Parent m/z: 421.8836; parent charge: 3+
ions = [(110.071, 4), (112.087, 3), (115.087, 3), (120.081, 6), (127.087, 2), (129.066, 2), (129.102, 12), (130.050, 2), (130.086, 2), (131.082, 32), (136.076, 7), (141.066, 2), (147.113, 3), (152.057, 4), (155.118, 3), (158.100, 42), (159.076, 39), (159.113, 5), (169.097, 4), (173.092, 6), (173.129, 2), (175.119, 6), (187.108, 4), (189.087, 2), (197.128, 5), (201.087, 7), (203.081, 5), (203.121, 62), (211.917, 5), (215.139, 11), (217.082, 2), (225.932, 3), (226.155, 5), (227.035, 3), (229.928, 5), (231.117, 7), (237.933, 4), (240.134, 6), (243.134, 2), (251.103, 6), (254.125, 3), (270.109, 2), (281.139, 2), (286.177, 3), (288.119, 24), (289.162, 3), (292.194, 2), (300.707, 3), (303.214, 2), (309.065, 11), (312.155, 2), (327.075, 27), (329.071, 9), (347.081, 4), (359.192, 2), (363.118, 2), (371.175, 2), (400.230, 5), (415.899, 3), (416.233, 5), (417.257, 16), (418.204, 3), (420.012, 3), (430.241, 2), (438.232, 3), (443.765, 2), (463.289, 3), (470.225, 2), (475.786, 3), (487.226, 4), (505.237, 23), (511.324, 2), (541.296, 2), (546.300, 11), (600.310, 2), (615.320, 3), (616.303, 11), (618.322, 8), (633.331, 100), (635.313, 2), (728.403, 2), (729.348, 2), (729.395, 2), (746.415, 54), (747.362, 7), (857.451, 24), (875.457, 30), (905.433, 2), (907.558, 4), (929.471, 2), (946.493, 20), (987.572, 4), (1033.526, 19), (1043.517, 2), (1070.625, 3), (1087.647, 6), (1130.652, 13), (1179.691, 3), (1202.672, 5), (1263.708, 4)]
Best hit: MVSAEISENRK - very high, 99%
Modified residues: none | Chemical formula: C51H90N16O19S | Theoretical neutral mass: 1262.6289 Da | Mass error: +0.1 ppm | Backbone bonds with an ion: 9 of 10 | Protein: Splicing regulator SDE2 (SDE2, Q6IQ49) | Taxon: Homo sapiens | Precursor neutral mass: 1262.629 Da | Order not shown by the fragments: M1-V2
Assigned peaks: 112.087 [immonium R-NH3], 129.102 [y1-H2O], 130.086 [y1-NH3], 131.082 [internal SA-CO], 141.066 [internal SA-H2O], 147.113 [y1], 159.076 [internal SA], 159.113 [internal VS-CO], 169.097 [internal VS-H2O], 173.092 [internal AE-CO], 187.108 [internal VS], 189.087 [internal SE-CO], 201.087 [internal AE], 203.121 [a2], 215.139 [internal EI-CO], 217.082 [internal SE], 231.117 [b2], 243.134 [internal EI], 270.109 [internal SAE-H2O], 288.119 [internal SAE], 303.214 [y2], 371.175 [b4-H2O], 400.230 [y3-NH3], 417.257 [y3], 438.232 [y7^2+], 487.226 [internal SENR], 546.300 [y4], 615.320 [y5-H2O], 616.303 [y5-NH3], 633.331 [y5], 728.403 [y6-H2O], 729.395 [y6-NH3], 746.415 [y6], 857.451 [y7-H2O], 875.457 [y7], 929.471 [y8-NH3], 946.493 [y8], 1033.526 [y9]

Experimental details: Sample: Homo sapiens. Sample preparation did not include digestion with a protease. The experiment used orbitrap as its mass spectrometer.